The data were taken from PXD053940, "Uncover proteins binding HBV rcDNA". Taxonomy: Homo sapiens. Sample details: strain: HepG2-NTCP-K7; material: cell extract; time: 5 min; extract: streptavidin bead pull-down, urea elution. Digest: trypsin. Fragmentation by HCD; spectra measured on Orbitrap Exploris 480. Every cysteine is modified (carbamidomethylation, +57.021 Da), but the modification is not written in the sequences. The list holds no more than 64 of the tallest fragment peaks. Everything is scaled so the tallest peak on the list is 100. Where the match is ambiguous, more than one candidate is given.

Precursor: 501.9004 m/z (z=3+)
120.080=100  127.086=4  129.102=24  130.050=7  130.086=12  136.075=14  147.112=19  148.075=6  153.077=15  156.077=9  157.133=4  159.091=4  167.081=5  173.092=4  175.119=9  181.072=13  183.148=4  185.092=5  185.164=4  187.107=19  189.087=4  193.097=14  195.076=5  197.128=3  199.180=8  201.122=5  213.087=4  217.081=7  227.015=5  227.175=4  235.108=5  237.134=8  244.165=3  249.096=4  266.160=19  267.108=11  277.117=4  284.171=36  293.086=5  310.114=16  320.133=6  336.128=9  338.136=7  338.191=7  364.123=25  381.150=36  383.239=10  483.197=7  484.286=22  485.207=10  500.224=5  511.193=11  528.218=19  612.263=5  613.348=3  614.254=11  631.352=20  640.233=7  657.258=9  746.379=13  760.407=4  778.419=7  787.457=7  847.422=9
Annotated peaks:
- 147.112: y1 +K
- 284.171: y2 +H
- 383.239: y3 +V
- 484.286: y4 +T
- 631.352: y5 +F
- 746.379: y6 +D
- 847.422: y7 +T
- 181.072: b1 +[+43.0058]-H
- 310.114: b2 +E
- 381.150: b3 +A
- 528.218: b4 +F
- 657.258: b5 +E
- 129.102: y1-H2O
- 130.086: y1-NH3
- 266.160: y2-H2O
- 613.348: y5-H2O
- 320.133: b5-H2O 2+
- 153.077: a1
- 500.224: a4
- 189.087: internal-TD-CO
- 201.122: internal-TV
- 217.081: internal-TD
- 237.134: internal-VH
- 277.117: internal-FE
- 120.080: imm F
Peptide candidates:
1. [+43.0058]-HEAFETDFTVHK: strong
Modifications: carbamylation on the N-terminus
Elemental formula: C67H94N18O22
Monoisotopic mass: 1502.6790 Da
Matched intensity: 60%
Backbone bonds with an ion: 11 of 11
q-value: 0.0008
From protein: Spectrin alpha chain, non-erythrocytic 1 (SPTAN1, Q13813)
Neutral mass: 1502.679 Da
Order taken from the database: none